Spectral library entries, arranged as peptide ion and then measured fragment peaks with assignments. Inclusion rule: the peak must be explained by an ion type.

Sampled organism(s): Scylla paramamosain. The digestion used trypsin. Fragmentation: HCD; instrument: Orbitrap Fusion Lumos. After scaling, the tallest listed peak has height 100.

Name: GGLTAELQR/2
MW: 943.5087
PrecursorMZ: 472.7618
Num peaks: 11
101.071 11 Imm-Q
102.055 10 Imm-E
112.087 16 Imm-R-NH3
158.092 24 y1-NH3
175.119 100 y1
286.151 16 y2-NH3
303.178 10 y2
416.262 21 y3
545.304 24 y4
616.343 35 y5
717.388 37 y6
Reliability: very high, 99%

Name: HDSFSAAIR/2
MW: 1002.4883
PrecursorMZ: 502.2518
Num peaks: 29
110.071 100 Imm-H
112.087 5 Imm-R-NH3
120.081 10 Imm-F
157.108 2 y1-H2O
157.134 3 int AI-CO
158.093 9 y1-NH3
159.076 3 int SA
175.119 39 y1
185.129 3 int AI
207.113 3 int SF-CO
225.098 4 a2
230.114 5 int SAA
235.083 4 b2-H2O
235.108 3 int SF
253.093 24 b2
271.177 7 y2-NH3
288.203 3 y2
304.129 4 int SFS-H2O
322.140 2 int SFS
340.126 2 b3
342.214 5 y3-NH3
359.240 2 y3
430.277 2 y4
517.309 6 y5
664.377 4 y6
733.399 3 y7-H2O
751.410 25 y7
848.426 3 y8-H2O
866.436 25 y8
Reliability: very high, 99%